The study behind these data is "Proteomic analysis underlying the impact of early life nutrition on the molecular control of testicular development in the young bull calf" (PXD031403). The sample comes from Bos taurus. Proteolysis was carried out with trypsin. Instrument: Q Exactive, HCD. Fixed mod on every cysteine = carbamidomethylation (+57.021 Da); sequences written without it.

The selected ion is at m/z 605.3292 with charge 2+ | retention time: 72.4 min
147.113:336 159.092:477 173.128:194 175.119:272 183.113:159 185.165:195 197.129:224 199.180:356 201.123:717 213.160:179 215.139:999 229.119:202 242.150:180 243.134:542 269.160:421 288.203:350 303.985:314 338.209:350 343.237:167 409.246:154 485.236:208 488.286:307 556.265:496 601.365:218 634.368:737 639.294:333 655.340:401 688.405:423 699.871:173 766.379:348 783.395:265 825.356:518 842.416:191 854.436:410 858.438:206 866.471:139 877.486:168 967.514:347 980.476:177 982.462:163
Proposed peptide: EILAQVASEHL
Posterior probability: 0.99
Mods: none
Calculated mass: 1208.6401 Da
Precursor error: +3.1 ppm
Intensity explained: 38%
Backbone bonds with an ion: 7 of 10
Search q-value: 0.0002
Protein match: SWI/SNF-related matrix-associated actin-dependent regulator of chromatin subfamily E member 1-related (HMG20B, Q32L68)
Protein positions: 307-317
Protein's organism: Bos taurus
Measured neutral mass: 1208.644 Da
Identified fragments: [(215.14, "a2"), (243.13, "b2"), (269.16, "y2"), (338.21, "b3-H2O"), (409.25, "b4-H2O"), (485.24, "y4"), (556.27, "y5"), (655.34, "y6"), (766.38, "y7-NH3"), (783.40, "y7"), (854.44, "y8"), (967.51, "y9")]